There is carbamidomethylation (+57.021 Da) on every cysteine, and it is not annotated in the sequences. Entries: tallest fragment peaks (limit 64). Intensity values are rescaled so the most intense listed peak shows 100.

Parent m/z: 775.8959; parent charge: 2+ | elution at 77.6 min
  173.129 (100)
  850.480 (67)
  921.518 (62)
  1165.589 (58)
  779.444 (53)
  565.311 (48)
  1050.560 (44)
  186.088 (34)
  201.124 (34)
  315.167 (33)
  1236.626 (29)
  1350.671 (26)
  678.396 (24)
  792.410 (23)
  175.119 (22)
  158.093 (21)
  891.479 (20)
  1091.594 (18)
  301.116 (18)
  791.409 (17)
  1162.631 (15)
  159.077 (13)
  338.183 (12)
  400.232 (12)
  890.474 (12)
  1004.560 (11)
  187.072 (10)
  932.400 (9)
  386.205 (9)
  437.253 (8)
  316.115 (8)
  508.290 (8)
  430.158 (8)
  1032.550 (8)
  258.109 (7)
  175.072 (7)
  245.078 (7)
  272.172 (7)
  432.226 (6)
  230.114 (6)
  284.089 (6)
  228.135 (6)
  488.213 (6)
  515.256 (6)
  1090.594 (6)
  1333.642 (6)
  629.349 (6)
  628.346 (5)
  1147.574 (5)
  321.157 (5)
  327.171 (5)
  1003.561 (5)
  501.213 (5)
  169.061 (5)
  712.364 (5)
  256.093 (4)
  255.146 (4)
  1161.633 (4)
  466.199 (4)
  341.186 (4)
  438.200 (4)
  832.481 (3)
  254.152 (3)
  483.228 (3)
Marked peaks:
175.119  y1
338.183  y2
437.253  y3
508.290  y4
565.311  y5
678.396  y6
779.444  y7
850.480  y8
921.518  y9
1050.560  y10
1165.589  y11
1236.626  y12
1350.671  y13
201.124  b2
315.167  b3
386.205  b4
158.093  y1-NH3
321.157  y2-NH3
1032.550  y10-H2O
1147.574  y11-H2O
1333.642  y13-NH3
173.129  a2
159.077  internal AD-CO
186.088  internal NA
187.072  internal AD
228.135  internal IN
245.078  internal DE
301.116  internal NAD
316.115  internal ADE
430.158  internal NADE
Candidates:
  SINADEAATLGAVYR (prob. 99%)
Error: +2.3 ppm | Intensity explained: 75% | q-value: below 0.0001 | Source protein: Hypoxia up-regulated protein 1 (101746297, A0A1L6UW57) | Residues: 398-412 | Taxon: Bombyx mori | Measured neutral mass: 1549.777 Da | Order not shown by the fragments: S1-I2

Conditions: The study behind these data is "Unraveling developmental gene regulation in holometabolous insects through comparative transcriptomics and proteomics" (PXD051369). Sample species: Bombyx mori. Recorded for this sample: material: whole animal; time: pupa, day 3 post-pupation; stage: pupa. Proteolysis: trypsin. Run on Orbitrap Exploris 480, fragmented with HCD.